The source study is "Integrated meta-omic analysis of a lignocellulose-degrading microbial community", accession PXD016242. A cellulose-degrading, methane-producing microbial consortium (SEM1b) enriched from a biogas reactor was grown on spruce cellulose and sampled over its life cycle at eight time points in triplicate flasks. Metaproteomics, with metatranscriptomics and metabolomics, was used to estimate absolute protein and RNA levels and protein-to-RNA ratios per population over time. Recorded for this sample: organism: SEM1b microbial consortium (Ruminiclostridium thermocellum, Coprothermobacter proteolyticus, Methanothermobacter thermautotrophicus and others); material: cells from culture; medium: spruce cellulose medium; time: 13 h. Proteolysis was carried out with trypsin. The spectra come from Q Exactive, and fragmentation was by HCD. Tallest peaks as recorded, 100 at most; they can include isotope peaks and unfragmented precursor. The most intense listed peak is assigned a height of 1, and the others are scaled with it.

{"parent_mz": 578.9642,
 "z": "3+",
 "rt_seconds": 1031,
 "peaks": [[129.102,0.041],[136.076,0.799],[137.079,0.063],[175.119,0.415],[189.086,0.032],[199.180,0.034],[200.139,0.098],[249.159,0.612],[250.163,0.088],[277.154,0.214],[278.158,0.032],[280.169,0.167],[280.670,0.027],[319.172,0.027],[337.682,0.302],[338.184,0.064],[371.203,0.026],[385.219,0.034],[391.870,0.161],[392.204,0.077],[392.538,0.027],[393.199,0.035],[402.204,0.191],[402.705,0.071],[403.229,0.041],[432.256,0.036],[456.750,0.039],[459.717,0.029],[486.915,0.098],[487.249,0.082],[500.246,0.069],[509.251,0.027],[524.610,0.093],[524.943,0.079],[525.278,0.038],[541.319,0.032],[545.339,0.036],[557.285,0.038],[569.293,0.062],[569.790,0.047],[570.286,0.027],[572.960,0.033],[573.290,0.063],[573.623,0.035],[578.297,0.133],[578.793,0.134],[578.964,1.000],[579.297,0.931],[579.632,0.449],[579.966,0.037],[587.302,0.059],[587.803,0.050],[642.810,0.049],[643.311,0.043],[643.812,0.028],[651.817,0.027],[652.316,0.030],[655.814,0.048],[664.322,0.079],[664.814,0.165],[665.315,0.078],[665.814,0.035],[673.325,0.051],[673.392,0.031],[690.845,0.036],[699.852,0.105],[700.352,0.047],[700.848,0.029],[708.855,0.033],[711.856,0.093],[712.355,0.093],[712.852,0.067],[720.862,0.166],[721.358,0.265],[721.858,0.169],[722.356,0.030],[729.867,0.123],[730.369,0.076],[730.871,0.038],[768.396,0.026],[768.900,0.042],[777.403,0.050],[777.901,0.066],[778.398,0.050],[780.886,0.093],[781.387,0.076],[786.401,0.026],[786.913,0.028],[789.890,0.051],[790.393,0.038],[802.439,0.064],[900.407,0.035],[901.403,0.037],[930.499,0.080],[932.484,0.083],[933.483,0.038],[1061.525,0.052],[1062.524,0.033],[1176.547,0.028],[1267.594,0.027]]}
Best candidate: YLIGDVRDEDRLDR (0.99)
Modifications: none
Elemental formula: C73H119N23O26
Monoisotopic mass: 1733.8697 Da
Mass error: +0.6 ppm
Matched intensity: 79%
Bond coverage: 10 of 13
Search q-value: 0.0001
Taxon: Acetivibrio thermocellus
Observed mass: 1733.871 Da
Identified fragments: 136.076 imm Y, 137.079 imm Y isotope, 175.119 y1, 249.159 a2, 250.163 a2 isotope, 277.154 b2, 278.158 b2 isotope, 280.169 y4^2+, 280.670 y4^2+ isotope, 337.682 y5^2+, 338.184 y5^2+ isotope, 371.203 int DVR, 385.219 y3-18, 393.199 y6-18^2+, 402.204 y6^2+, 402.705 y6^2+ isotope, 403.229 y3, 459.717 y7^2+, 486.915 y12^3+, 487.249 y12^3+ isotope, 500.246 int VRDE, 524.610 y13^3+, 524.943 y13^3+ isotope, 525.278 y13^3+ 2nd isotope, 541.319 y4-18, 572.960 precursor-18^3+, 573.290 precursor-17^3+, 573.623 precursor-17^3+ isotope, 578.964 precursor^3+, 579.297 precursor^3+ isotope, 579.632 precursor^3+ 2nd isotope, 579.966 precursor^3+ 3rd isotope, 587.302 y9^2+, 587.803 y9^2+ isotope, 664.322 y11-18^2+, 664.814 y11-17^2+, 665.315 y11-17^2+ isotope, 665.814 y11-17^2+ 2nd isotope, 673.325 y11^2+, 720.862 y12-18^2+, 721.358 y12-17^2+, 721.858 y12-17^2+ isotope, 722.356 y12-17^2+ 2nd isotope, 729.867 y12^2+, 730.369 y12^2+ isotope, 730.871 y12^2+ 2nd isotope, 777.403 y13-18^2+, 777.901 y13-17^2+, 778.398 y13-17^2+ isotope, 780.886 b13^2+, 781.387 b13^2+ isotope, 901.403 y7-17, 932.484 b8, 933.483 b8 isotope, 1061.525 b9, 1062.524 b9 isotope, 1176.547 b10